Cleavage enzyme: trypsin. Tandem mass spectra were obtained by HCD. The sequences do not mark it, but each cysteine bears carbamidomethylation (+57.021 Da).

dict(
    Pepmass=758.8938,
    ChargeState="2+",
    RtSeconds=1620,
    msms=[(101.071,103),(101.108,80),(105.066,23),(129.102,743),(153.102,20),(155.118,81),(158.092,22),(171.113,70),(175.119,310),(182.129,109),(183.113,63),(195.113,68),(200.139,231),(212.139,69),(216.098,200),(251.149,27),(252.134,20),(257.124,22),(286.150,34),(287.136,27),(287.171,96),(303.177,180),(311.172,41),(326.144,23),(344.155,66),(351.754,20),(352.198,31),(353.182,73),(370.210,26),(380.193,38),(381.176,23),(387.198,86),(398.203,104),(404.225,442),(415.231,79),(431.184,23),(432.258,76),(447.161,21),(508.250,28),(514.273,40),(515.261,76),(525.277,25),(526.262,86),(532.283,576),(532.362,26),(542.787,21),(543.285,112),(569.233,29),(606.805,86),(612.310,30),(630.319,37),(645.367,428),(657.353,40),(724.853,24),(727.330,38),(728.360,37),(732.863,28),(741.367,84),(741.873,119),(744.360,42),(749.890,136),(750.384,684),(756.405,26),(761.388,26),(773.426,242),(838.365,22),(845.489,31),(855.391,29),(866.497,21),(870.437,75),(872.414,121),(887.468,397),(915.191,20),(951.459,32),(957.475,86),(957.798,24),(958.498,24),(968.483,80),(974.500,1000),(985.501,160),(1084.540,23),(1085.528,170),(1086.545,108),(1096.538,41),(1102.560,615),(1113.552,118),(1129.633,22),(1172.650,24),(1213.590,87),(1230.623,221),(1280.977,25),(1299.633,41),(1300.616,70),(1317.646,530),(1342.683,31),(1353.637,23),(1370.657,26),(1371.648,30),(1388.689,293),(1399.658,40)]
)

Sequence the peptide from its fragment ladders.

Taking the precursor at m/z 758.8938 with its charge of 2+, we get a neutral mass of 1515.773 Da.

y ladder (C-terminus first), start = water + proton (19.018):
y1 175.119: +156.101 = R
y2 303.177: +128.058 = Q
y3 404.225: +101.048 = T
y4 532.283: +128.058 = Q
y5 645.367: +113.084 = L/I
y6 773.426: +128.059 = Q
y7 887.468: +114.042 = N
y8 974.500: +87.032 = S
y9 1102.560: +128.060 = Q
y10 1230.623: +128.063 = Q
y11 1317.646: +87.023 = S
y12 1388.689: +71.043 = A
Last y -> MH+ (whole peptide): 128.09 = K

b series, read from the N-terminus, beginning at a proton (1.007):
b2 200.139: +199.132 = a gap that could be A + K
b3 287.171: +87.032 = S
b4 415.231: +128.060 = Q
b5 543.285: +128.054 = Q
b6 630.319: +87.034 = S
b7 744.360: +114.041 = N
b8 872.414: +128.054 = Q
b9 985.501: +113.087 = L/I
b10 1113.552: +128.051 = Q
The last b ion falls 385.22 short of MH+ minus water, which corresponds to a stretch of undetermined residues

The match is KASQQSNQIQTQR (calculated mass 1515.775 Da). The mass differences alone cannot distinguish L from I.

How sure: 99%
Marked peaks: {"175.12": "y1", "303.18": "y2", "404.23": "y3", "532.28": "y4", "645.37": "y5", "773.43": "y6", "887.47": "y7", "974.50": "y8", "1102.56": "y9", "1230.62": "y10", "1317.65": "y11", "1388.69": "y12", "200.14": "b2", "287.17": "b3", "415.23": "b4", "543.29": "b5", "630.32": "b6", "744.36": "b7", "872.41": "b8", "985.50": "b9", "1113.55": "b10", "1342.68": "b12", "158.09": "y1-NH3", "286.15": "y2-NH3", "387.20": "y3-NH3", "514.27": "y4-H2O", "515.26": "y4-NH3", "756.41": "y6-NH3", "870.44": "y7-NH3", "957.48": "y8-NH3", "1084.54": "y9-H2O", "1085.53": "y9-NH3", "1213.59": "y10-NH3", "606.81": "y10-H2O(2+)", "1299.63": "y11-H2O", "1300.62": "y11-NH3", "1371.65": "y12-NH3", "182.13": "b2-H2O", "183.11": "b2-NH3", "398.20": "b4-NH3", "525.28": "b5-H2O", "526.26": "b5-NH3", "612.31": "b6-H2O", "727.33": "b7-NH3", "855.39": "b8-NH3", "968.48": "b9-NH3", "1096.54": "b10-NH3", "101.11": "a1", "749.89": "precursor-H2O(2+)", "750.38": "precursor-NH3(2+)", "216.10": "int. SQ", "257.12": "int. QQ", "287.14": "int. ASQ", "326.14": "int. SQQ-H2O", "344.16": "int. SQQ", "370.21": "int. QIQ", "431.18": "int. SQQS", "101.07": "imm Q"}